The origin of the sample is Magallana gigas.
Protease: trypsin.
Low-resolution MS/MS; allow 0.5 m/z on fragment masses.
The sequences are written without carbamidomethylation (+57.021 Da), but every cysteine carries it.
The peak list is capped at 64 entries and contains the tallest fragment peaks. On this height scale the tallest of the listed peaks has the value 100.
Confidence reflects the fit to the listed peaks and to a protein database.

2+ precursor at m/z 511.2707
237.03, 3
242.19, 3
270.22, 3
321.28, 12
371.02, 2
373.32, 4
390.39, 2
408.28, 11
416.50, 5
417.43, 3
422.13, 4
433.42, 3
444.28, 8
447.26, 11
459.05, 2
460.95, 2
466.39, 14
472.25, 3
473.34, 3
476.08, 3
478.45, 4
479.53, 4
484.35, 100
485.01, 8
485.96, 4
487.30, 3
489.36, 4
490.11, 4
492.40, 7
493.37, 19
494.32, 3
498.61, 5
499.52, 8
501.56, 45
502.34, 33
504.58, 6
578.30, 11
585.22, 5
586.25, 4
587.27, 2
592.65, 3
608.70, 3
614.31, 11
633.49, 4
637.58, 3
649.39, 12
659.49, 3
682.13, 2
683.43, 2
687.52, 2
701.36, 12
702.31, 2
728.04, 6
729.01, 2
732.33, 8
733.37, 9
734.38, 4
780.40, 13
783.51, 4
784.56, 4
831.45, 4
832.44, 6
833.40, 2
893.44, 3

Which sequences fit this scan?
GAIMAAVSSSK
How sure: firm, 99%
Other possibilities: n/a

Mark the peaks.
mz,ion
321.28,y3
408.28,y4
578.30,y6
649.39,y7
780.40,y8
893.44,y9
447.26,y9++
242.19,b3
373.32,b4
444.28,b5
614.31,b7
701.36,b8
489.36,y5-H2O
683.43,b8-H2O
487.30,a6
702.31,b8 isotope

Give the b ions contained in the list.
b3, b4, b5, b7 and b8.

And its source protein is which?
Peripheral plasma membrane protein CASK (A0A8W8IPP4), residues 323 to 333 (not unique: other genes encoding it, 2).

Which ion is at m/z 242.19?
At m/z 242.19 the ion is b3, which denotes the first 3 residues (GAI), charge 1+.